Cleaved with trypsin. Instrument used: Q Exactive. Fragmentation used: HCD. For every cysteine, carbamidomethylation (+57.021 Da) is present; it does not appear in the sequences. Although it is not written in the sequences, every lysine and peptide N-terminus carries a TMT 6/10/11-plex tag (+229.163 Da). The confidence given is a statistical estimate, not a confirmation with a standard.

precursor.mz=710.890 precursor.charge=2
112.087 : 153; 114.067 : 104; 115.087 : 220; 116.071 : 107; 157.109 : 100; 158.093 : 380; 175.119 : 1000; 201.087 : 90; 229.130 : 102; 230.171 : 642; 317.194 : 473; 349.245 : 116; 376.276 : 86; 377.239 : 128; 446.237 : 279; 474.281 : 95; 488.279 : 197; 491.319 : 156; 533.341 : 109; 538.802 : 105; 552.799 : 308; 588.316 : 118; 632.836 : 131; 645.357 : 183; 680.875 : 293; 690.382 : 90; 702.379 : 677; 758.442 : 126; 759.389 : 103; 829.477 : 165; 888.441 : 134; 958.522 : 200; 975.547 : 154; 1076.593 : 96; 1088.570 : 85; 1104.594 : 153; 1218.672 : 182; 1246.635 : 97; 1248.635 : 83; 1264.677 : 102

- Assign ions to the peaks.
  m/z 175.119: y1
m/z 317.194: y3
m/z 446.237: y4
m/z 888.441: y8
m/z 377.239: b1
m/z 533.341: b2
m/z 975.547: b6
m/z 488.279: b6²⁺
m/z 1104.594: b7
m/z 552.799: b7²⁺
m/z 588.316: b8²⁺
m/z 157.109: y1-H2O
m/z 158.093: y1-NH3
m/z 229.130: y2-NH3
m/z 645.357: b3-NH3
m/z 758.442: b4-NH3
m/z 829.477: b5-NH3
m/z 958.522: b6-NH3
m/z 349.245: a1
m/z 1076.593: a7
m/z 702.379: parent-NH3²⁺
m/z 201.087: int AE
m/z 112.087: imm(R-NH3)
m/z 230.171: intact tag

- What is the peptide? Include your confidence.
  FRELAEEAAR (0.99)

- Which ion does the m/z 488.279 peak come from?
  Ion b6²⁺ is the peak at m/z 488.279: the first 6 residues (FRELAE), charge 2+.

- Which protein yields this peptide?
  Plectin (Plec, Q9QXS1), residues 1941 to 1950.